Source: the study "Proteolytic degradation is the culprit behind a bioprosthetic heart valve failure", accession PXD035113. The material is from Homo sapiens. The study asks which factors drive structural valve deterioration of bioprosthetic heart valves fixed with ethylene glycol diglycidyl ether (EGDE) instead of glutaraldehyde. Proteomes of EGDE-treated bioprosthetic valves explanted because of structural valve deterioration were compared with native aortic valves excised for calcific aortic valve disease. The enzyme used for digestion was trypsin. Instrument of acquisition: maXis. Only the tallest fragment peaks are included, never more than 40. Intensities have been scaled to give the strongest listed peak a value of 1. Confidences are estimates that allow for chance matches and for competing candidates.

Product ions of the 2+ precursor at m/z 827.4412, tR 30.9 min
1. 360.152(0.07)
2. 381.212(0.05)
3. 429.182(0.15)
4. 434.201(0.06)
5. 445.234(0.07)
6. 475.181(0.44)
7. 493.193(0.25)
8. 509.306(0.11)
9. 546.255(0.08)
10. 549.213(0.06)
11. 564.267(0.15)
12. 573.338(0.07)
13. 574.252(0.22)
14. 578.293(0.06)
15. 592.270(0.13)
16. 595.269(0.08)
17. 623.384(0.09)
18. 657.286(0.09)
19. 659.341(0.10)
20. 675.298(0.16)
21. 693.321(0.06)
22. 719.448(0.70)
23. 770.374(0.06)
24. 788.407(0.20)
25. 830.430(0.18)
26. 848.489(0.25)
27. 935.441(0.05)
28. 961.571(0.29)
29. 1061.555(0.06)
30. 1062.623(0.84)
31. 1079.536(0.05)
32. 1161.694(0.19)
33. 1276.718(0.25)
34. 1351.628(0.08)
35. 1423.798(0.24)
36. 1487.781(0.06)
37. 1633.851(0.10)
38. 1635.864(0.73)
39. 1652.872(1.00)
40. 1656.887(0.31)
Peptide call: ETFDVTLEPLSFKK
Confidence in the match: almost certain
Lower-ranked matches: none
Mods: none
Elemental formula: C77H120N16O24
Calculated monoisotopic mass: 1652.8661 Da
Precursor mass error: +1.0 ppm
Cleavages seen: 8 of 13
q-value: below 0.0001
Taxon: Homo sapiens
Labelled peaks: b3-H2O 360.152, b4-H2O 475.181, b4 493.193, y4 509.306, a5 564.267, internal PLSFK 573.338, b5-H2O 574.252, b5 592.270, b6-H2O 675.298, b6 693.321, y6 719.448, y7 848.489, b8 935.441, y8 961.571, y9 1062.623, y10 1161.694, y11 1276.718, y12 1423.798